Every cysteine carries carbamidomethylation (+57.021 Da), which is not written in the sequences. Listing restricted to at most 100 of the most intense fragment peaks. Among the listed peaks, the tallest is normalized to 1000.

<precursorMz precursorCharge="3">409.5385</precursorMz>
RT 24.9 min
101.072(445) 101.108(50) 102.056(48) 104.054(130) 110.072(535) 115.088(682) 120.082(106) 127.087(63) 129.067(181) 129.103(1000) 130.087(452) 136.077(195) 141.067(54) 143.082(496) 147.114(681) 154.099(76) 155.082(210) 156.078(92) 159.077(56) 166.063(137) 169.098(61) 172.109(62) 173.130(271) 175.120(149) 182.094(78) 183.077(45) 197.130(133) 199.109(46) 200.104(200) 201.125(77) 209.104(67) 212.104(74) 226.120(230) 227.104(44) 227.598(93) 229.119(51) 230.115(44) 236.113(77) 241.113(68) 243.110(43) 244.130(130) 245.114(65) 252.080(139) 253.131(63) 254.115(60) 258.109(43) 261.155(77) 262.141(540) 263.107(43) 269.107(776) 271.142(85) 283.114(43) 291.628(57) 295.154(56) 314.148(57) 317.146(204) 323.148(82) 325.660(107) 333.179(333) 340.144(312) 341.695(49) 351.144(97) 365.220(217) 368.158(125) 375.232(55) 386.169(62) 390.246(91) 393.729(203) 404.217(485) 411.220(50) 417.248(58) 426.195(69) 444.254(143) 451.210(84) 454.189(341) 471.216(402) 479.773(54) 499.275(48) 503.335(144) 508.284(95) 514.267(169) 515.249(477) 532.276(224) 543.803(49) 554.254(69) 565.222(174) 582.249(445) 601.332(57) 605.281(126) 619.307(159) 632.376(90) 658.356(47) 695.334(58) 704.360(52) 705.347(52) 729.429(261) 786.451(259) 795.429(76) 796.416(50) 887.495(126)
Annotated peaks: y1 +K (147.11); y2 +D (262.14); y3 +A (333.18); y4 +A (404.22); y5 +Q (532.28); b2 +MH (269.11); b3 +A (340.14); b4 +N (454.19); b4^2+ (227.60); b5 +Q (582.25); b5^2+ (291.63); b6 +L (695.33); y1-H2O (129.10); y1-NH3 (130.09); y2-H2O (244.13); y2-NH3 (245.11); y5-H2O (514.27); y5-NH3 (515.25); b5-NH3 (565.22); b5-NH3^2+ (283.11); a2 (241.11); a4 (426.20); a5 (554.25); internal AAD (258.11); internal QAA (271.14); internal ANQ (314.15); internal HAN (323.15); internal QAAD (386.17); internal HANQ (451.21); immonium Q (101.07); immonium K (101.11); immonium M (104.05); immonium H (110.07)
What it could be:
  MHANQLQAADK - very high, 99%
Formula: C50H83N17O17S | Calculated mass: 1225.5874 Da | Precursor error: +5.1 ppm | Explained intensity: 51% | Bonds covered: 9 of 10 | From protein: Mitochondrial 54S ribosomal protein YmL47 (CAALFM_C201030WA, A0A1D8PG94) | Protein's organism: Candida albicans | Precursor neutral mass: 1225.594 Da

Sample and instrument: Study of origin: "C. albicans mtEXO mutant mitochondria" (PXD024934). The sample under study is from Candida albicans. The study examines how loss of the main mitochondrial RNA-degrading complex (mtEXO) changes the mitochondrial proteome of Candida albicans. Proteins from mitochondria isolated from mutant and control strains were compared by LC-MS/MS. Recorded for this sample: material: isolated mitochondria; extract: FASP trypsin digest. The peptides come from proteins digested with trypsin. How were the spectra acquired? On LTQ Orbitrap Elite, using HCD.